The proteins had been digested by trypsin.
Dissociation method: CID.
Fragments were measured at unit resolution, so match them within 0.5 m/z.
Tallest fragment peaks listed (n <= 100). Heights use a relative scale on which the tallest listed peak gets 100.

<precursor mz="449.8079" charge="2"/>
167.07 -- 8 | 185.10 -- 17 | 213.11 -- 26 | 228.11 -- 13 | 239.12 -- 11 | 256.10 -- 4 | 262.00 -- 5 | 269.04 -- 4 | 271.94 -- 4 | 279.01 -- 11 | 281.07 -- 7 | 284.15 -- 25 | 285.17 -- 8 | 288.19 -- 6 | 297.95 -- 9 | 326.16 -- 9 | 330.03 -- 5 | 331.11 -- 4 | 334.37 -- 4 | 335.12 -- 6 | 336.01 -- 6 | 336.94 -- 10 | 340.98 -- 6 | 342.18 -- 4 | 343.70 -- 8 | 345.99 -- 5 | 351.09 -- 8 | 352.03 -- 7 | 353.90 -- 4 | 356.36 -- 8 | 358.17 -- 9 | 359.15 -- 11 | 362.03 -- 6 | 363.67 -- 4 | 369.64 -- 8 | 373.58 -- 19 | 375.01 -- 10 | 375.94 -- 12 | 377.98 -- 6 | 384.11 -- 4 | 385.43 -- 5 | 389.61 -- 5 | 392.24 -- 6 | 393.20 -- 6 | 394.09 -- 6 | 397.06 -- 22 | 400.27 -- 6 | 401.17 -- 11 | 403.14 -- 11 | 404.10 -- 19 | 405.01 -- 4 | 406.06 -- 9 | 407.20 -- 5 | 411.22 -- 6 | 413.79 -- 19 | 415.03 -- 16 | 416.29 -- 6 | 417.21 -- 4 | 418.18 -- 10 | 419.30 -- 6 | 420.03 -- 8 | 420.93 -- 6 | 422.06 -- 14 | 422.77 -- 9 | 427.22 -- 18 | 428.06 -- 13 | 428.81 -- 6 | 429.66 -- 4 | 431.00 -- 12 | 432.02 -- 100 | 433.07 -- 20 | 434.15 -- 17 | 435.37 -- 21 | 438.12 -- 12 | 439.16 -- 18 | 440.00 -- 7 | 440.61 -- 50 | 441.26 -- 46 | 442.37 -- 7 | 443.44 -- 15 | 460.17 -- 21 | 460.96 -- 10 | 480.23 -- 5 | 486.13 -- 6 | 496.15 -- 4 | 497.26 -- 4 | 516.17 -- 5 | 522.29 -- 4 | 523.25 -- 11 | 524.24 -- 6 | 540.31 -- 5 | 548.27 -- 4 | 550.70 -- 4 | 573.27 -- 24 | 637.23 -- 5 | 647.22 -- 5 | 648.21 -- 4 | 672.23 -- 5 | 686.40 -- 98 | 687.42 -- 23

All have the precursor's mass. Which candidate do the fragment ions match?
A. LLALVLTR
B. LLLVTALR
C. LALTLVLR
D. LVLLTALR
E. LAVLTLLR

D fits best. The b and y ion matches total 6 for A, 8 for B, 5 for C, 11 for D and 7 for E.

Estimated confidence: 99%
Peak identities:
m/z 185.10: a2
m/z 213.11: b2
m/z 288.19: y2
m/z 326.16: b3
m/z 343.70: y6²⁺
m/z 359.15: y3
m/z 439.16: b4
m/z 440.00: b4 iso1
m/z 440.61: parent-H2O²⁺
m/z 460.17: y4
m/z 522.29: b5-H2O
m/z 540.31: b5
m/z 573.27: y5
m/z 686.40: y6
m/z 687.42: y6 iso1